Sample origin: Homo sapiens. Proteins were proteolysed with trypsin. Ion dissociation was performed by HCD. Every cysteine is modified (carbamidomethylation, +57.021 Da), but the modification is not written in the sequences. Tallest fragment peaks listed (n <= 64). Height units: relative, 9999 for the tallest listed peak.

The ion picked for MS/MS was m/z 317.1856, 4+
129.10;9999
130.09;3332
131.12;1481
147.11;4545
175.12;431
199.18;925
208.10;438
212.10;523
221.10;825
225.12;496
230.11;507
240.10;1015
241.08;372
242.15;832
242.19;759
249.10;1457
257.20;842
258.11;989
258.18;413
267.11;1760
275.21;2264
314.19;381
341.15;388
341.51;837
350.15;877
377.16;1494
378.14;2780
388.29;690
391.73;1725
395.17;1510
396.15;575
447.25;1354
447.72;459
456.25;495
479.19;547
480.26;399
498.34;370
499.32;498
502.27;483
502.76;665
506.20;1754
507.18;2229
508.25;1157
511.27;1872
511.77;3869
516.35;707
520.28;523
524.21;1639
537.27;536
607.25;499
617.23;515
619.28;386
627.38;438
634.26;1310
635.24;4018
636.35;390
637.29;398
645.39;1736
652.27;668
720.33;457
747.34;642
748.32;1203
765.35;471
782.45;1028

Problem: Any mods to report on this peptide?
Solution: Negative.

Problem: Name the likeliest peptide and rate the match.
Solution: ILQEHEQIKK [99%]

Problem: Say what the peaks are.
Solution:
147.11  y1
275.21  y2
388.29  y3
516.35  y4
645.39  y5
782.45  y6
391.73  y6²⁺
456.25  y7²⁺
520.28  y8²⁺
129.10  y1-H2O
130.09  y1-NH3
257.20  y2-H2O
258.18  y2-NH3
498.34  y4-H2O
499.32  y4-NH3
627.38  y5-H2O
314.19  y5-H2O²⁺
447.25  y7-H2O²⁺
511.27  y8-H2O²⁺
511.77  y8-NH3²⁺
199.18  a2
377.16  QEH-H2O internal
378.14  EHE-H2O internal
395.17  QEH internal
396.15  EHE internal
508.25  LQEH internal
524.21  QEHE internal

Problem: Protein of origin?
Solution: Eukaryotic translation initiation factor 3 subunit A (EIF3A, Q14152), residues 624 to 633.

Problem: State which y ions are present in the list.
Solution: y1, y2, y3, y4, y5, y6, y7 and y8.